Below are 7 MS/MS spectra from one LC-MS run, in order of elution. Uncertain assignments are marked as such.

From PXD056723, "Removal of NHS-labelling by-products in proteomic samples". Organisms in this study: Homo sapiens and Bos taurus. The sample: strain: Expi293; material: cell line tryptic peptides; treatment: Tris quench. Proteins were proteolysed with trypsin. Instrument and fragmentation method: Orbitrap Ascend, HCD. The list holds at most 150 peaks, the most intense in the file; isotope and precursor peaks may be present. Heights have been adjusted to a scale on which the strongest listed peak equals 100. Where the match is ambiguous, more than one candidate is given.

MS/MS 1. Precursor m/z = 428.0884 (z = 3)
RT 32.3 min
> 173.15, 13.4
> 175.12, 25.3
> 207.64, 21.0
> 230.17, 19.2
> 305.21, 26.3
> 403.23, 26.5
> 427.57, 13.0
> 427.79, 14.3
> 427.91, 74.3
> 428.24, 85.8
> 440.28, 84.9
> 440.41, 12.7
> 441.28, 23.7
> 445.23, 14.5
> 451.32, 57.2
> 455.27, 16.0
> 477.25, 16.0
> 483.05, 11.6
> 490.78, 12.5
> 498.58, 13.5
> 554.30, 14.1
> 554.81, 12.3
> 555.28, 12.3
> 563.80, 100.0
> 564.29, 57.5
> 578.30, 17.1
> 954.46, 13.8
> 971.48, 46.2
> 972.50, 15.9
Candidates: unidentified

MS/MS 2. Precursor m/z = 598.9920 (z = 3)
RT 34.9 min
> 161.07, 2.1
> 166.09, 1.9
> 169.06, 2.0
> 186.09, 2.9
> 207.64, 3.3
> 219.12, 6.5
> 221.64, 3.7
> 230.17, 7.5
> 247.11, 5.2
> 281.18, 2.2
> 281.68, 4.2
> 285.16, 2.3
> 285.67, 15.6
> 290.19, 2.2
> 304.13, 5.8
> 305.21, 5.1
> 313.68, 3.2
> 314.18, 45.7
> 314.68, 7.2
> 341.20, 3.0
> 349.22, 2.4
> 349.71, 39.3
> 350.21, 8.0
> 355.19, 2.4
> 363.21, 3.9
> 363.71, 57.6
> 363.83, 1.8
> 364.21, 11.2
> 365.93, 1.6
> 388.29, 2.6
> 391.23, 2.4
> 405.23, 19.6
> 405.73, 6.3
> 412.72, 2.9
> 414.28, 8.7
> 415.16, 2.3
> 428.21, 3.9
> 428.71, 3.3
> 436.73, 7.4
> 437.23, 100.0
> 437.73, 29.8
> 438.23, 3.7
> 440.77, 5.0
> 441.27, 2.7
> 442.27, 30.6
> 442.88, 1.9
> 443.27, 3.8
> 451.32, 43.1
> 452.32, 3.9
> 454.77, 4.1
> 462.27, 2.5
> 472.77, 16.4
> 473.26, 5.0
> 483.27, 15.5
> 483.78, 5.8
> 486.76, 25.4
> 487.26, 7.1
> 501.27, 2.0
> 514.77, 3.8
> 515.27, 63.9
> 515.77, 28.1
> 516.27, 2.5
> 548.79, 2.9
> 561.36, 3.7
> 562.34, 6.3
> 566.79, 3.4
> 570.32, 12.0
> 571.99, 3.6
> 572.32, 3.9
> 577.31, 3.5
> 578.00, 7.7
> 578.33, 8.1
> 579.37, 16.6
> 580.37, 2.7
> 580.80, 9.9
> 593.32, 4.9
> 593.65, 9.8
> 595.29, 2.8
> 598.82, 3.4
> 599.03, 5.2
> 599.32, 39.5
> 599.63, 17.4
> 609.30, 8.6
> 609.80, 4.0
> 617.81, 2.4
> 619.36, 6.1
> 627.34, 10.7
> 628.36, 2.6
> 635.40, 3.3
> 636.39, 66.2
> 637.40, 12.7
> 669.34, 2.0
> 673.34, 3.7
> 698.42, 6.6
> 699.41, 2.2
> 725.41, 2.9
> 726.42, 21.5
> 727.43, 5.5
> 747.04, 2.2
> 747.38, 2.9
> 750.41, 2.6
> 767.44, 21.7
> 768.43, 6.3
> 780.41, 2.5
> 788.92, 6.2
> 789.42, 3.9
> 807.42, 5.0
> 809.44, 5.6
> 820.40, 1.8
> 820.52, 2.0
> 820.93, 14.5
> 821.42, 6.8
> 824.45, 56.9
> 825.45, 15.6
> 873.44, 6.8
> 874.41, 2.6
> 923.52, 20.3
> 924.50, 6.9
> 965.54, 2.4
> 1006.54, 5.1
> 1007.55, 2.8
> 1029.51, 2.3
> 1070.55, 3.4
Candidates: unknown

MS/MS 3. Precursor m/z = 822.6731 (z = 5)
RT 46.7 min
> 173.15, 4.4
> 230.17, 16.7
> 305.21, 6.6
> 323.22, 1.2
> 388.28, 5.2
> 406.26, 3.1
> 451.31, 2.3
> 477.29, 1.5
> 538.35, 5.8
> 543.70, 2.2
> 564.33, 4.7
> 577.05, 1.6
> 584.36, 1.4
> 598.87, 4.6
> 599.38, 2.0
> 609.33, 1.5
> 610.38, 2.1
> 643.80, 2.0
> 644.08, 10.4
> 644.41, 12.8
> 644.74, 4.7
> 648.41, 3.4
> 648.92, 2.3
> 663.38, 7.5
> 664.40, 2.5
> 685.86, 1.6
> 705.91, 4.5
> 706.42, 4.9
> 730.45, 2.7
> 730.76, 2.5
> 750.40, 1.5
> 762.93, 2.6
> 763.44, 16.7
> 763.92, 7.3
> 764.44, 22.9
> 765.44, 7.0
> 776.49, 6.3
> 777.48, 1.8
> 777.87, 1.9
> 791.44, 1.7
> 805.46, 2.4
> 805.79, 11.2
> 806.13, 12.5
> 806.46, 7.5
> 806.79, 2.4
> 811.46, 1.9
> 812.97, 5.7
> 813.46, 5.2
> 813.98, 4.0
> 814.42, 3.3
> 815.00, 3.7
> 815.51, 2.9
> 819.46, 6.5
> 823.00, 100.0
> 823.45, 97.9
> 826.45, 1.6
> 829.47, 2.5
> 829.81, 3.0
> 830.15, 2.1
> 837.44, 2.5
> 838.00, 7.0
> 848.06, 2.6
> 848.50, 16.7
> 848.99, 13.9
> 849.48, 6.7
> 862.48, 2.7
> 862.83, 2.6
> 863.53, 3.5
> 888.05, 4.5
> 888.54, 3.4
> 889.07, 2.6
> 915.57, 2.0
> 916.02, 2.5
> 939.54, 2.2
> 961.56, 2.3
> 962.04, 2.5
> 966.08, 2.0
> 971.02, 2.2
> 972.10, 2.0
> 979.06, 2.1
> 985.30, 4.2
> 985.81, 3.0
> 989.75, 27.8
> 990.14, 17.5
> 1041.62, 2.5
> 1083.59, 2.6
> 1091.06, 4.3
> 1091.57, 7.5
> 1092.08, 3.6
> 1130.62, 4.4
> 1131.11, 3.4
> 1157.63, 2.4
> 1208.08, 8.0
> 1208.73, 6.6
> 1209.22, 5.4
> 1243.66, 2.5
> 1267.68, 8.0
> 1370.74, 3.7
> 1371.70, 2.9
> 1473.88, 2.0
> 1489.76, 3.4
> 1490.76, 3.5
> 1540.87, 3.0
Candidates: unassigned

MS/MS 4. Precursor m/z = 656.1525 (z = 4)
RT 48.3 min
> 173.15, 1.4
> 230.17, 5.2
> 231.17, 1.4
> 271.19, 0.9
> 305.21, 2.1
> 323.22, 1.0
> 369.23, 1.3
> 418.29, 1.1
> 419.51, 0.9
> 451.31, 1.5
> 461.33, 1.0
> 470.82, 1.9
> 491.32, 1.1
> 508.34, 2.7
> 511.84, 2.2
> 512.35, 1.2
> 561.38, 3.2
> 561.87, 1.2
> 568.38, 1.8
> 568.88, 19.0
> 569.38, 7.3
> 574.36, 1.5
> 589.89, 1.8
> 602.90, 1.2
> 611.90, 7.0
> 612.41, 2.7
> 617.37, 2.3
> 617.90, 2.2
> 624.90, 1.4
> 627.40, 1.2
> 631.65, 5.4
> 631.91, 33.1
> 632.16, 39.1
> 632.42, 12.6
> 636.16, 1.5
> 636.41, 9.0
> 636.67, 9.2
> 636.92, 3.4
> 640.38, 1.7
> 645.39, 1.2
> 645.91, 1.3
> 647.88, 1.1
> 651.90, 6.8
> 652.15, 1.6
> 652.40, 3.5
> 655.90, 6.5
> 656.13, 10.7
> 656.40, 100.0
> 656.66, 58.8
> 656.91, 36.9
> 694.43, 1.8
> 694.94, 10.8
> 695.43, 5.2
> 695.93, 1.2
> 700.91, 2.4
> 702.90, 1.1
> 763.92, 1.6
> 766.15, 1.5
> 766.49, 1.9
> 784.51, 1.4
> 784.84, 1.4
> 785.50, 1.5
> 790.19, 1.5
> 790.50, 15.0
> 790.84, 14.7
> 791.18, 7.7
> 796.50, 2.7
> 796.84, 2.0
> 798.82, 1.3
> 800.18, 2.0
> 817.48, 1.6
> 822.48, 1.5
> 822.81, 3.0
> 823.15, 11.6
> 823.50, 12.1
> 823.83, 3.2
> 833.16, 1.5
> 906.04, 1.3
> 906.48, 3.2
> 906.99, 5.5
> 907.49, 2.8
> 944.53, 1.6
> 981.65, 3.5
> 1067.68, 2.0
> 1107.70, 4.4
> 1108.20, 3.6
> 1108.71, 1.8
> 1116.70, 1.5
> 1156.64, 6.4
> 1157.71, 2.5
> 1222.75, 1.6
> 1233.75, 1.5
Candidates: not identified

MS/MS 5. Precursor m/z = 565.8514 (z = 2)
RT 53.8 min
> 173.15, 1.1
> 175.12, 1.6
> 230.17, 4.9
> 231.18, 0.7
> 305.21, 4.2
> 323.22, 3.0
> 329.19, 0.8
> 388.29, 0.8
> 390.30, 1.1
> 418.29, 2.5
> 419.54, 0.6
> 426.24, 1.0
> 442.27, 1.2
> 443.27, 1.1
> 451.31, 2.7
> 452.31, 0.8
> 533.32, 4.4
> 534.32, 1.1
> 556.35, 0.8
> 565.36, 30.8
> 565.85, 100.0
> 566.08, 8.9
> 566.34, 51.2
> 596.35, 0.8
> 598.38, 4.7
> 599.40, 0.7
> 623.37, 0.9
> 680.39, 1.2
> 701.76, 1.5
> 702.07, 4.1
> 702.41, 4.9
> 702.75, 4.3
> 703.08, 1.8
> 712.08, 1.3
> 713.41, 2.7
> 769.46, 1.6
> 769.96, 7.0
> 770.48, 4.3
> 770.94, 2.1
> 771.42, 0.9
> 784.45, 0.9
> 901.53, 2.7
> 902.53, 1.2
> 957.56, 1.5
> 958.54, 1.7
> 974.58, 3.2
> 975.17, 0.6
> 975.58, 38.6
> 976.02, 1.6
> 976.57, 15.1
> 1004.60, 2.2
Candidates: {"(+304.21)-LDRLGPR": "70%"}
Ions assigned: 175.12 -> y1, 329.19 -> y3, 442.27 -> y4, 598.38 -> y5, 713.41 -> y6, 418.29 -> b1, 533.32 -> b2, 390.30 -> a1, 305.21 -> cleaved tag

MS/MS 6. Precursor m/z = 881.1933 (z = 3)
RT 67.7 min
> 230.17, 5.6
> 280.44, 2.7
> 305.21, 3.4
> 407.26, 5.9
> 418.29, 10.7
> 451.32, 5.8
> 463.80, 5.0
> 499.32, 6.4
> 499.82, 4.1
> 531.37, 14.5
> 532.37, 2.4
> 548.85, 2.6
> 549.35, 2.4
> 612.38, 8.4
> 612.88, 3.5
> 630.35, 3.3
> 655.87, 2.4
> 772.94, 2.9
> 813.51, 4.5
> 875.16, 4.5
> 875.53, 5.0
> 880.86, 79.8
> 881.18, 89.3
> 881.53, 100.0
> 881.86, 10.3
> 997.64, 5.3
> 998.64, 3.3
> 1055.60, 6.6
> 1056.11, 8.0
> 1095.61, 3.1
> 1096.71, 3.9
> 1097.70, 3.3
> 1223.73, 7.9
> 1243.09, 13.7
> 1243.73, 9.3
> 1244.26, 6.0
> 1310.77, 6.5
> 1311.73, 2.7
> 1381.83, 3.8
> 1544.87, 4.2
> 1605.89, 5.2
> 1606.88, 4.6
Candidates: {"(+304.21)-LLPQGLAVYASPENK(+304.21)K(+304.21) as its M+1 isotope": "90%"}
Ions assigned: 451.32 -> y1, 499.32 -> y3²⁺, 1223.73 -> y5, 612.38 -> y5²⁺, 1310.77 -> y6, 1381.83 -> y7, 1544.87 -> y8, 772.94 -> y8²⁺, 1055.60 -> y14²⁺, 418.29 -> b1, 531.37 -> b2, 813.51 -> b5, 997.64 -> b7, 1096.71 -> b8, 1095.61 -> b15²⁺, 880.86 -> parent³⁺, 305.21 -> cleaved tag, 499.82 -> y3²⁺ M+1, 532.37 -> b2 M+1, 612.88 -> y5²⁺ M+1, 998.64 -> b7 M+1, 1056.11 -> y14²⁺ M+1, 1097.70 -> b8 M+1

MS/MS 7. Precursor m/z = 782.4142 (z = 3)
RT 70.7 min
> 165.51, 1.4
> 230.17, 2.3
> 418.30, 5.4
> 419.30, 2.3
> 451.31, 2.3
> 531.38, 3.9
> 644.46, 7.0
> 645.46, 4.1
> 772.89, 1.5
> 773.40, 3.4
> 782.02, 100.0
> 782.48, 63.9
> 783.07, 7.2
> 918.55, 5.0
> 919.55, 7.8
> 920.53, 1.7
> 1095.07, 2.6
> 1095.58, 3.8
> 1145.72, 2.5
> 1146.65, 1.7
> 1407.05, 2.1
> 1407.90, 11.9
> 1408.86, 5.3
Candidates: no reliable match